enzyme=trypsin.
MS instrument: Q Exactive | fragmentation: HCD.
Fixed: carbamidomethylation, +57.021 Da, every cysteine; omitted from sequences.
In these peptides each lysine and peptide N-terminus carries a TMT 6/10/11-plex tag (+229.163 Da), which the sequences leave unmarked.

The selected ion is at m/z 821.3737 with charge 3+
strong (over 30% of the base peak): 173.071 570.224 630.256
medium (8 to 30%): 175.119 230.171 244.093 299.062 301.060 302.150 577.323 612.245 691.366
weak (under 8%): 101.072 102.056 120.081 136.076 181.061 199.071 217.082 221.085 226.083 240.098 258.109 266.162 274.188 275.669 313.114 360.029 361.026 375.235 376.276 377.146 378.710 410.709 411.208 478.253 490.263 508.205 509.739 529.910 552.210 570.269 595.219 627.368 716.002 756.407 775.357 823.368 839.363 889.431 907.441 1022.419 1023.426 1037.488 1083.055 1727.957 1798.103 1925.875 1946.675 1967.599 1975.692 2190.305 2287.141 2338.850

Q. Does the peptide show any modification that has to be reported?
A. Yes, namely oxidation on M1 and oxidation on M14.

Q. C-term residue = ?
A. That is arginine (R).

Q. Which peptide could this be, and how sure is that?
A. M[Oxidation]TVNESEQLVSCSM[Oxidation]DDTVR (confidence 99%)

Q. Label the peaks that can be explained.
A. 101.072 = immonium Q; 102.056 = immonium E; 175.119 = y1; 230.171 = whole tag; 274.188 = y2; 375.235 = y3; 478.253 = b2; 490.263 = y4; 577.323 = b3; 627.368 = b4-CH4SO; 691.366 = b4; 756.407 = b5-CH4SO; 775.357 = y7-CH4SO; 839.363 = y7; 889.431 = b6-H2O; 907.441 = b6; 1022.419 = y9-CH4SO; 1023.426 = y9-CH4SO isotope

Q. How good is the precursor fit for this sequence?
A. Computed m/z 821.3731, giving +0.8 ppm error.

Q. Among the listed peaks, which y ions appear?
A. y1, y2, y3, y4 and y7.

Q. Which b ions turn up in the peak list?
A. b2, b3, b4 and b6.